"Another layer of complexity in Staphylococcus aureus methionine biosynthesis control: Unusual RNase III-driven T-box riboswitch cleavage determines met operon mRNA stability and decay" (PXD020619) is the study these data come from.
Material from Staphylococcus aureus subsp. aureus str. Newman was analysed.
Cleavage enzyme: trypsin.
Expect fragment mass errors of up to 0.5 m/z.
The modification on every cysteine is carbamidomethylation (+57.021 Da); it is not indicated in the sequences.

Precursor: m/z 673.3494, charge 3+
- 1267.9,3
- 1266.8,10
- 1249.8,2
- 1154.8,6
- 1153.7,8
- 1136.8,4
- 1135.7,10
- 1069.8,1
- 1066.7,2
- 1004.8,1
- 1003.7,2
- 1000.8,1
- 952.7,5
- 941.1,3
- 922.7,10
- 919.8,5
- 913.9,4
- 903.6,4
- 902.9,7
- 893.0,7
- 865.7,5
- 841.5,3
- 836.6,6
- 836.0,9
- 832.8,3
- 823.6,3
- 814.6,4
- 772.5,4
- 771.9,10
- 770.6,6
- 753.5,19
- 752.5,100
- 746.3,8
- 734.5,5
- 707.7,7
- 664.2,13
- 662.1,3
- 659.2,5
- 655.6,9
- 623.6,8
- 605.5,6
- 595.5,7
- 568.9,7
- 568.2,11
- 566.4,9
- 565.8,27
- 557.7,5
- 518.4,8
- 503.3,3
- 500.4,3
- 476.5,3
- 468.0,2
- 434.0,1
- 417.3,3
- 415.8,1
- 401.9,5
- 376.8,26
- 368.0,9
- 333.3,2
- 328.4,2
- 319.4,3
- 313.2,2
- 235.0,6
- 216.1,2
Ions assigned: 417.3 = y3, 518.4 = y4, 655.6 = y5, 328.4 = y5^2, 752.5 = y6, 376.8 = y6^2, 865.7 = y7, 952.7 = y8, 707.7 = y12^2, 771.9 = y13^2, 836.0 = y14^2, 476.5 = b4, 605.5 = b5, 823.6 = b7, 1066.7 = b9, 1153.7 = b10, 1266.8 = b11, 922.7 = b16^2, 500.4 = y4-H2O, 734.5 = y6-H2O, 1135.7 = b10-H2O, 1249.8 = b11-NH3, 753.5 = y6+i, 1136.8 = b10-H2O+i, 1154.8 = b10+i, 1267.9 = b11+i
Putative peptide: YALKEAFNESIPHTIER
Assignment confidence: tentative
Also possible: YALKEAFNESIPHTLER (tentative)
Mass alone cannot separate the I and L versions.
Measured neutral mass: 2017.026 Da